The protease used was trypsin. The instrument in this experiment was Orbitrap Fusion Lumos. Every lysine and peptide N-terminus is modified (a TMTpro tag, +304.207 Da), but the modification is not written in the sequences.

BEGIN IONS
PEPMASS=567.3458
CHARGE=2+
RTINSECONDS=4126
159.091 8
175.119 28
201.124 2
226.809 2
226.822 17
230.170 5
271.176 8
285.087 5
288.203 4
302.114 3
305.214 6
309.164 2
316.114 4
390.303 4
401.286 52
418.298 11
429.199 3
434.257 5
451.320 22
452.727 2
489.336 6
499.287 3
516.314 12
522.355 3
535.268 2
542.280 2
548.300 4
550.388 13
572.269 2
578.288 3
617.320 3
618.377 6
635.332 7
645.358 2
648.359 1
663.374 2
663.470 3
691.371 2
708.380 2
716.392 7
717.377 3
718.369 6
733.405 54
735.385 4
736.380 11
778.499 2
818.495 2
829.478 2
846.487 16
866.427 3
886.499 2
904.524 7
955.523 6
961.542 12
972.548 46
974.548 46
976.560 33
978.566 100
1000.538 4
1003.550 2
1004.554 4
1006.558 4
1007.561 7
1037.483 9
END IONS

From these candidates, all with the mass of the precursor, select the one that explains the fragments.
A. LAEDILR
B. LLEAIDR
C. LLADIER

A: LAEDILR. Match counts for b and y ions: 11 for A, 3 for B and 3 for C.

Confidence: almost certain
What each peak is: 175.12 = y_1 | 288.20 = y_2 | 401.29 = y_3 | 516.31 = y_4 | 645.36 = y_5 | 716.39 = y_6 | 418.30 = b_1 | 489.34 = b_2 | 618.38 = b_3 | 733.41 = b_4 | 846.49 = b_5 | 271.18 = y_2-NH3 | 499.29 = y_4-NH3 | 390.30 = a_1 | 818.50 = a_5 | 316.11 = int. AED | 429.20 = int. AEDI | 305.21 = intact tag